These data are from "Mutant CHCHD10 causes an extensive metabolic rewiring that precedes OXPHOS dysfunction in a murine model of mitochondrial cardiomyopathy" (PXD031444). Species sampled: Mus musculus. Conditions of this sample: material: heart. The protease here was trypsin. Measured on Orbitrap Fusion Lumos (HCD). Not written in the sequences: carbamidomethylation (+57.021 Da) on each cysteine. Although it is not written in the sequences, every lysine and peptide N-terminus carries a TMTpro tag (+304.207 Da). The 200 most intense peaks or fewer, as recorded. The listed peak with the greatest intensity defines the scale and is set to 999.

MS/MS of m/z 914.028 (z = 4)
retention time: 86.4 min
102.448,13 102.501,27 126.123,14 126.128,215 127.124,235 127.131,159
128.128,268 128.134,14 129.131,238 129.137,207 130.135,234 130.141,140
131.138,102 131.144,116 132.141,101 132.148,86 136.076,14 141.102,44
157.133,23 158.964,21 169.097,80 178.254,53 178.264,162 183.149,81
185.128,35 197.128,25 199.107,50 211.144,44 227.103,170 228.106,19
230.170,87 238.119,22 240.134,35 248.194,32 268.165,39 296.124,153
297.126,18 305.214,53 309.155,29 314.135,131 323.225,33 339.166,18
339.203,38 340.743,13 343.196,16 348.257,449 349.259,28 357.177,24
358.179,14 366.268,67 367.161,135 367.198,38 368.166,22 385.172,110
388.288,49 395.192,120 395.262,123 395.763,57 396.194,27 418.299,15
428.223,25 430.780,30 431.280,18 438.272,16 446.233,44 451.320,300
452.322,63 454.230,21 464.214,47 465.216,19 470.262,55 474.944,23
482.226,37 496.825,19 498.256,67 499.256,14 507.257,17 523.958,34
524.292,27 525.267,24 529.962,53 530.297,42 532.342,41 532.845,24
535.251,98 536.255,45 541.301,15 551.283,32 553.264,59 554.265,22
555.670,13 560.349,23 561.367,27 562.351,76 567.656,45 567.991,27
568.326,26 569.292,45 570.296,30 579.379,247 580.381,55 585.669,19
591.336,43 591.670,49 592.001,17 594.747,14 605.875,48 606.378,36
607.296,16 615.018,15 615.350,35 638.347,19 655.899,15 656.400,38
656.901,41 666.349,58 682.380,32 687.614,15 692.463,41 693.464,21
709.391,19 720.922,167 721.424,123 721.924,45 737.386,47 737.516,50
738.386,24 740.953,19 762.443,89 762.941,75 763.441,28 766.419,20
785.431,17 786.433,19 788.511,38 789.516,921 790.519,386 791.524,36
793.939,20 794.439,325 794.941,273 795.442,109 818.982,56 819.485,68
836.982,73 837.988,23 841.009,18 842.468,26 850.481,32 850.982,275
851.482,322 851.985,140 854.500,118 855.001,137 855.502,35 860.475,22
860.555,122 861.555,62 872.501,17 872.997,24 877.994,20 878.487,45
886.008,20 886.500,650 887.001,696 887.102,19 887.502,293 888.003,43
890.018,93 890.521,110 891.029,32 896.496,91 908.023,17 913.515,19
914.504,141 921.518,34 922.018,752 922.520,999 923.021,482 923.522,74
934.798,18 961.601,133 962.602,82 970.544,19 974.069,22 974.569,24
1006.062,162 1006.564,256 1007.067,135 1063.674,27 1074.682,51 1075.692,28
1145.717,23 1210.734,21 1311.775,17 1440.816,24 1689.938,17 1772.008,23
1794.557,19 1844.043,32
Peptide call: KGPTAFTEM[Oxidation]LAAPAPESALAITAPIQK (confident)
Modifications: oxidation on M9
Molecular formula: C147[13C]21H277N33[15N]6O47S
Backbone bonds with an ion: 20 of 26
Protein match: Nascent polypeptide-associated complex subunit alpha, muscle-specific form (Naca, P70670)
Protein positions: 1780-1806
Protein's organism: Mus musculus
Order not fixed by the main ion series: G2-T4, P15-L19
Fragment ions:
m/z 922.52: b12++ isotope
m/z 789.52: y4+
m/z 922.02: b12++
m/z 887.00: b11++ isotope
m/z 886.50: b11++
m/z 923.02: b12++ 2nd isotope
m/z 790.52: y4+ isotope
m/z 794.44: b9++
m/z 851.48: b10++ isotope
m/z 451.32: y1+
m/z 887.50: b11++ 2nd isotope
m/z 850.98: b10++
m/z 794.94: b9++ isotope
m/z 128.13: reporter ion
m/z 1006.56: b14++ isotope
m/z 579.38: y2+
m/z 129.13: reporter ion
m/z 127.12: reporter ion
m/z 130.14: reporter ion
m/z 126.13: reporter ion
m/z 129.14: reporter ion
m/z 227.10: int. PE
m/z 720.92: b8++
m/z 1006.06: b14++
m/z 127.13: reporter ion
m/z 296.12: int. PES-H2O
m/z 851.99: b10++ 2nd isotope
m/z 130.14: reporter ion
m/z 1007.07: b14++ 2nd isotope
m/z 961.60: y6+
m/z 314.14: int. PES
m/z 721.42: b8++ isotope
m/z 395.26: y4++
m/z 860.56: y5+
m/z 395.19: int. PAPE
m/z 131.14: reporter ion
m/z 385.17: int. APES
m/z 795.44: b9++ 2nd isotope
m/z 131.14: reporter ion
m/z 132.14: reporter ion
m/z 132.15: reporter ion
m/z 962.60: y6+ isotope
m/z 183.15: int. PI-CO
m/z 169.10: int. AP
m/z 562.35: y2-NH3+
m/z 923.52: b12++ 3rd isotope
m/z 498.26: int. PESAL
m/z 452.32: y1+ isotope
m/z 861.56: y5+ isotope
m/z 553.26: int. PAPESA
m/z 395.76: y4++ isotope
m/z 580.38: y2+ isotope
m/z 305.21: cleaved tag
m/z 1074.68: y7+
m/z 737.52: b1+
m/z 199.11: int. PT
m/z 605.88: b6++
m/z 569.29: int. PESALA
m/z 721.92: b8++ 2nd isotope
m/z 141.10: int. AP-CO
m/z 211.14: int. PI
m/z 888.00: b11++ 3rd isotope
m/z 656.90: b7++ isotope
m/z 692.46: y3+
m/z 532.34: b5++
m/z 339.20: int. PIQ
m/z 656.40: b7++
m/z 482.23: int. PAPES
m/z 606.38: b6++ isotope
m/z 791.52: y4+ 2nd isotope
m/z 185.13: int. LA
m/z 240.13: int. AAP
m/z 430.78: y5++
m/z 570.30: int. PESALA isotope
m/z 1075.69: y7+ isotope
m/z 1063.67: b5+
m/z 561.37: y2-H2O+
m/z 396.19: int. PAPE isotope
m/z 842.47: b10-NH3++
m/z 532.85: b5++ isotope
m/z 1145.72: y8+
m/z 157.13: int. LA-CO
m/z 554.27: int. PAPESA isotope
m/z 693.46: y3+ isotope
m/z 1210.73: b6+
m/z 877.99: b11-NH3++
m/z 970.54: b13++
m/z 496.83: b4++
m/z 228.11: int. PE isotope
m/z 431.28: y5++ isotope
m/z 297.13: int. PES-H2O isotope
m/z 785.43: b9-H2O++
m/z 343.20: int. SALA
m/z 499.26: int. PESAL isotope
m/z 128.13: reporter ion
m/z 126.12: reporter ion